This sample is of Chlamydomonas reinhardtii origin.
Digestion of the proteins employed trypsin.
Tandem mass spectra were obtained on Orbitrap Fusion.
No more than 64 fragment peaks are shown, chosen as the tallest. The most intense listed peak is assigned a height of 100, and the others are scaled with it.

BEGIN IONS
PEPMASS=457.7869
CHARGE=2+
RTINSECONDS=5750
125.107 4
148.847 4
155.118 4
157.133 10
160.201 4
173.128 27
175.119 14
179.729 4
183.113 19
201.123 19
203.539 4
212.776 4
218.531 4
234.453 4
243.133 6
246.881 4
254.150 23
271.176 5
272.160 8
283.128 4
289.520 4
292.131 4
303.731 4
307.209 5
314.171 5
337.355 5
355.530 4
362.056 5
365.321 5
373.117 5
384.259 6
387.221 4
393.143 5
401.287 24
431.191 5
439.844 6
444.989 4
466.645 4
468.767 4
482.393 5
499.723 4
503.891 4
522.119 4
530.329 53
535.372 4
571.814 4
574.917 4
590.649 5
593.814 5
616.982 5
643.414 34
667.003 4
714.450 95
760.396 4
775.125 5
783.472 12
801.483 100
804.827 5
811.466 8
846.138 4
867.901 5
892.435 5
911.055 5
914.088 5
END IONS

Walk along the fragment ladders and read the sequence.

The precursor's neutral mass is 913.559 Da, given m/z 457.7869 and charge 2+.

In the y series, reading runs from the C-terminus and begins at water plus a proton (19.018):
y1 175.119: +156.101 = R
y3 401.287: +226.168 = a gap consistent with L/I + L/I
y4 530.329: +129.042 = E
y5 643.414: +113.085 = L/I
y6 714.450: +71.036 = A
y7 801.483: +87.033 = S
Gap from the last y ion to MH+: 113.08 = L/I

b series from the N-terminal end, starting value H+ (1.007):
b2 201.123: +200.116 = tentatively L/I + S, or T + V, order unknown
b3 272.160: +71.037 = A

Result: LSALE(226.168 Da)R, incomplete where a mass is shown. Mass does not tell L from I, so L stands for either.

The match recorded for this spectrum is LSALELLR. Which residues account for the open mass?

- LL: calculated 226.168, observed 226.168
Peptide mass: 913.560 Da (calculated).

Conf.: high, 99%
Fragment assignments:
y1: 175.119
y3: 401.287
y4: 530.329
y5: 643.414
y6: 714.450
y7: 801.483
b2: 201.123
b3: 272.160
y2-NH3: 271.176
y3-NH3: 384.259
y7-H2O: 783.472
b2-H2O: 183.113
b3-H2O: 254.150
a2: 173.128
int LE: 243.133
int ALE: 314.171